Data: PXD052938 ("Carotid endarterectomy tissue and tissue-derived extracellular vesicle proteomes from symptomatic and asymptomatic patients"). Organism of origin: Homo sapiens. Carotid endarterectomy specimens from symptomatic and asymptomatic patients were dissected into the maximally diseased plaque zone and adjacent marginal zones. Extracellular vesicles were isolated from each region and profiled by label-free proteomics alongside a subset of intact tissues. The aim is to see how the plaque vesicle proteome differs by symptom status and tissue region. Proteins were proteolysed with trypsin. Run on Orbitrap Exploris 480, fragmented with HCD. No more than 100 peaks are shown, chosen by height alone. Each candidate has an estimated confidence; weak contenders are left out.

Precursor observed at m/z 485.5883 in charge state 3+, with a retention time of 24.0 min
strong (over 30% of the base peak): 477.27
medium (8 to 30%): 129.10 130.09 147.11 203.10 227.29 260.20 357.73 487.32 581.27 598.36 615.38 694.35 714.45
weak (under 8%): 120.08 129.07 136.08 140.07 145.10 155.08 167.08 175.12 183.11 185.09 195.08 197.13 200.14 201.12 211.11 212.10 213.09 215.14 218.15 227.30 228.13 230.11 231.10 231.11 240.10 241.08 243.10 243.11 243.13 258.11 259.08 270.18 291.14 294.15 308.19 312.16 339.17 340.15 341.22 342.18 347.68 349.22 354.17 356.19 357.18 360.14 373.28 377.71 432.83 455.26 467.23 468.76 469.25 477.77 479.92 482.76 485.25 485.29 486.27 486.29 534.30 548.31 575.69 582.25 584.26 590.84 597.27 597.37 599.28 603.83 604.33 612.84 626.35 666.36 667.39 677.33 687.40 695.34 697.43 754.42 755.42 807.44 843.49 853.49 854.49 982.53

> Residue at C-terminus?
That is lysine (K).

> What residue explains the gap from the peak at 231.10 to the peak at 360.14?
Between the peaks lies a gap of 129.04, matching glutamate (E), for which the residue mass is 129.04.

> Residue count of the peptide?
Peptide length = 13 residues.

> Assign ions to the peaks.
147.11 [y1 +K], 667.39 [y6], 754.42 [y7 +S], 377.71 [y7^2], 853.49 [y8 +V], 982.53 [y9 +E], 548.31 [y10^2 +L], 612.84 [y11^2 +E], 231.10 [b2 +TE], 360.14 [b3 +E], 129.10 [y1-H2O], 130.09 [y1-NH3], 482.76 [y9-H2O^2], 603.83 [y11-H2O^2], 213.09 [b2-H2O], 584.26 [b5-H2O], 203.10 [a2], 604.33 [y11-H2O^2+i], 755.42 [y7+i], 854.49 [y8+i]

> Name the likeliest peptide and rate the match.
TEELEVSNGHLVK
Posterior probability: 98%
Other candidates: none in contention
Probable co-eluting peptide: QEVQNLIK (2+), giving 258.11 [b2], 260.20 [y2], 357.18 [b3], 373.28 [y3], 487.32 [y4], 599.28 [b5], 615.38 [y5], 714.45 [y6], 843.49 [y7]